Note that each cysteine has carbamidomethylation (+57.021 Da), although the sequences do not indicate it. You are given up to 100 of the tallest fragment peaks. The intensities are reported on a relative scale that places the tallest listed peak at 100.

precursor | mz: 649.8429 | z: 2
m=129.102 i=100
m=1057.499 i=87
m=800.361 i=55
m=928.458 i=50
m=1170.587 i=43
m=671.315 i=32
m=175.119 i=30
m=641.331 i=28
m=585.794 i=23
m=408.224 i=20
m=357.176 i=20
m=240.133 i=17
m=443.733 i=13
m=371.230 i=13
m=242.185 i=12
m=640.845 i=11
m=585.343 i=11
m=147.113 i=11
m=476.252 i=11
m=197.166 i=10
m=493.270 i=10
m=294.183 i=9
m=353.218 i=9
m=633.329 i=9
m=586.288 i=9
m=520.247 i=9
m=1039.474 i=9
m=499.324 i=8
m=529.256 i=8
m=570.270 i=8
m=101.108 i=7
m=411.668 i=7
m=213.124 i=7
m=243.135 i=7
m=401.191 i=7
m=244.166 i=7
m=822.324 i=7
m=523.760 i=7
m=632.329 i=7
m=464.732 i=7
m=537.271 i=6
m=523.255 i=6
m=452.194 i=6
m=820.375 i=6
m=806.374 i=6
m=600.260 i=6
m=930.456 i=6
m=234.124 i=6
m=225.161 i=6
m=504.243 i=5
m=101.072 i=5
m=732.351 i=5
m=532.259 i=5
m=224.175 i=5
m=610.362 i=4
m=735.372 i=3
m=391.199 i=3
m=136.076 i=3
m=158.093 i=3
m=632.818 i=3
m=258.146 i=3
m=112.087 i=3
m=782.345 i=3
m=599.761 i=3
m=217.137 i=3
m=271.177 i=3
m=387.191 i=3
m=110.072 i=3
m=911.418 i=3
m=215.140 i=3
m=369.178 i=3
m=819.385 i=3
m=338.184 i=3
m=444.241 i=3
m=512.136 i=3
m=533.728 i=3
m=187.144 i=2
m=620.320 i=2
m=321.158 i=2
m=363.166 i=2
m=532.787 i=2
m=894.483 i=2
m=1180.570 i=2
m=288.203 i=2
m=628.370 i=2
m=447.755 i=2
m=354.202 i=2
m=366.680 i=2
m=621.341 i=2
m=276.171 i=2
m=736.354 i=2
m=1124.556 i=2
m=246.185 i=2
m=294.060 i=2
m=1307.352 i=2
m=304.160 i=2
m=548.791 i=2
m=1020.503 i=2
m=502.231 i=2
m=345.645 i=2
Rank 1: KLEKETTMYR
ID confidence: 0.99
Formula: C56H95N15O18S; Matched intensity: 56%; Cleavages seen: 8 of 9; Protein: Alpha-taxilin (TXLNA, P40222); Location: 424-433; Stretches of unproven order: T7-M8
Assigned peaks: {"y1": 175.119, "y2": 338.184, "y4": 570.270, "y5": 671.315, "y6": 800.361, "y7": 928.458, "y7++": 464.732, "y8": 1057.499, "y8++": 529.256, "y9": 1170.587, "y9++": 585.794, "b2": 242.185, "b3": 371.230, "b4": 499.324, "b5": 628.370, "b9": 1124.556, "y1-NH3": 158.093, "y2-NH3": 321.158, "y3-NH3": 452.194, "y6-H2O": 782.345, "y7-NH3": 911.418, "y8-H2O": 1039.474, "y8-H2O++": 520.247, "b2-H2O": 224.175, "b2-NH3": 225.161, "b3-H2O": 353.218, "b3-NH3": 354.202, "b5-H2O": 610.362, "a1": 101.108, "parent-H2O++": 640.845, "parent-NH3++": 641.331, "internal LE-CO": 215.140, "internal EK-H2O": 240.133, "internal LE": 243.135, "internal EK": 258.146, "internal EKE-H2O": 369.178, "internal EKE": 387.191, "imm(R-NH3)": 112.087, "imm(Y)": 136.076}

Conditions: The sample material stems from Homo sapiens. Experimental condition: strain: HCC1143; material: cells; extract: HLA class I bound peptides (immunoprecipitation); method: Q Exactive. Method used for fragmentation: HCD.